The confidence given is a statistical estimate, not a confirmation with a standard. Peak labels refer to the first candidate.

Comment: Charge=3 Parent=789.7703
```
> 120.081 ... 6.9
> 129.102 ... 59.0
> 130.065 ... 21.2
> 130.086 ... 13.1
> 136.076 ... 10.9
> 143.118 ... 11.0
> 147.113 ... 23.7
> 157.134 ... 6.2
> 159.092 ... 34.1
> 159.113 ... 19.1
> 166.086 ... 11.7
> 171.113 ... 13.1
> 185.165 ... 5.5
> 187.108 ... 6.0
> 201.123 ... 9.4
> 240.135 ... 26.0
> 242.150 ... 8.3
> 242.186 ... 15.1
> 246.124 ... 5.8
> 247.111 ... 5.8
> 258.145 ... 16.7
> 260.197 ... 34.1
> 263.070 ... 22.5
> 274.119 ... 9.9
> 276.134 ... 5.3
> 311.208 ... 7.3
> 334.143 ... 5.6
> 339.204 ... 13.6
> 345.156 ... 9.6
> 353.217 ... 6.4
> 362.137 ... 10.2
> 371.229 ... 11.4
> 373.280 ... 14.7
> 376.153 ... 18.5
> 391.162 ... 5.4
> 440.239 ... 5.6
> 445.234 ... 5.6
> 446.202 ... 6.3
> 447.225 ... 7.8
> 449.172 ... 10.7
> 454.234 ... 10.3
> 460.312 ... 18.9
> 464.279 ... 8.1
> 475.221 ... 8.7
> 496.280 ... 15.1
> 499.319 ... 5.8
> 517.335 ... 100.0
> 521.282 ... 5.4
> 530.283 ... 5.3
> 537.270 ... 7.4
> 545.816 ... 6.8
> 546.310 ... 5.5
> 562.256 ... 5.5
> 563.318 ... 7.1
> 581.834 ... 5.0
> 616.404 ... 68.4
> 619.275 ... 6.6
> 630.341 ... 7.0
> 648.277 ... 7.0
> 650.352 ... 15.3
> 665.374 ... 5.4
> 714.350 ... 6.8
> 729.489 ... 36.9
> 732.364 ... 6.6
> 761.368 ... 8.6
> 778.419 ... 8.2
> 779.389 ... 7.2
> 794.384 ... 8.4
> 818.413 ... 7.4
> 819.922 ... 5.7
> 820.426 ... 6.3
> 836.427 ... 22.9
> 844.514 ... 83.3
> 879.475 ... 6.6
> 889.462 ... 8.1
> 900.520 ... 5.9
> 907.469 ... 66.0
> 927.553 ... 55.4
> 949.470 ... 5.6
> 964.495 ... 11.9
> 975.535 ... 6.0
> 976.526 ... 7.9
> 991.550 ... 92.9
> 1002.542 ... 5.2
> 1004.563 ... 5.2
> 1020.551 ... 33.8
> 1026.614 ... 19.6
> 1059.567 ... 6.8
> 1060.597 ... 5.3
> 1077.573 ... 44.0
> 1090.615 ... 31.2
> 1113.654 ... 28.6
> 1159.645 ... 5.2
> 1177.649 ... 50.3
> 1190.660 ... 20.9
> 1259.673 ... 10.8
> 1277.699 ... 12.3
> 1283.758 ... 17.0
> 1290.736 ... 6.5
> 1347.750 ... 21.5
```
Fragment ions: 147.11 -> y1+ | 260.20 -> y2+ | 373.28 -> y3+ | 460.31 -> y4+ | 517.34 -> y5+ | 616.40 -> y6+ | 729.49 -> y7+ | 844.51 -> y8+ | 991.55 -> y9+ | 496.28 -> y9++ | 1090.62 -> y10+ | 545.82 -> y10++ | 1177.65 -> y11+ | 1290.74 -> y12+ | 1347.75 -> y13+ | 242.19 -> b2+ | 563.32 -> b5+ | 650.35 -> b6+ | 836.43 -> b7+ | 907.47 -> b8+ | 454.23 -> b8++ | 1020.55 -> b9+ | 1077.57 -> b10+ | 1190.66 -> b11+ | 1277.70 -> b12+ | 819.92 -> b15++ | 129.10 -> y1-H2O+ | 130.09 -> y1-NH3+ | 499.32 -> y5-H2O+ | 927.55 -> y9-CH4SO+ | 464.28 -> y9-CH4SO++ | 1026.61 -> y10-CH4SO+ | 1113.65 -> y11-CH4SO+ | 1159.65 -> y11-H2O+ | 1283.76 -> y13-CH4SO+ | 665.37 -> y13-H2O++ | 818.41 -> b7-H2O+ | 889.46 -> b8-H2O+ | 445.23 -> b8-H2O++ | 1002.54 -> b9-H2O+ | 1059.57 -> b10-H2O+ | 530.28 -> b10-H2O++ | 1259.67 -> b12-H2O+ | 630.34 -> b12-H2O++ | 879.48 -> a8+ | 143.12 -> int IG-CO | 159.11 -> int SV-CO | 171.11 -> int IG | 187.11 -> int SV | 201.12 -> int LS | 240.14 -> int GLS-H2O | 242.15 -> int AIG | 246.12 -> int SW-CO | 247.11 -> int VM(+15.99) | 258.15 -> int GLS | 263.07 -> int M(+15.99)D | 274.12 -> int SW | 334.14 -> int SVM(+15.99) | 345.16 -> int SWA | 362.14 -> int VM(+15.99)D | 371.23 -> int IGLS | 376.15 -> int M(+15.99)DL | 446.20 -> int TSWA | 447.23 -> int LSVM(+15.99) | 449.17 -> int SVM(+15.99)D | 475.22 -> int VM(+15.99)DL | 136.08 -> imm(Y) | 159.09 -> imm(W) | 820.43 -> b15++ M+1
Possible identities: {"LKGYTSWAIGLSVM(+15.99)DLVGSILK": 0.99}
Modifications: oxidation on M14 | Elemental formula: C109H179N25O31S | Calculated monoisotopic mass: 2366.2920 Da | Matched intensity: 86% | Protein: L-lactate dehydrogenase C chain (LDHC, P07864) | Residues: 244-265 | Neutral mass: 2366.289 Da

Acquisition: Sampled organism(s): Homo sapiens. The digestion used trypsin. Fragmentation used: HCD.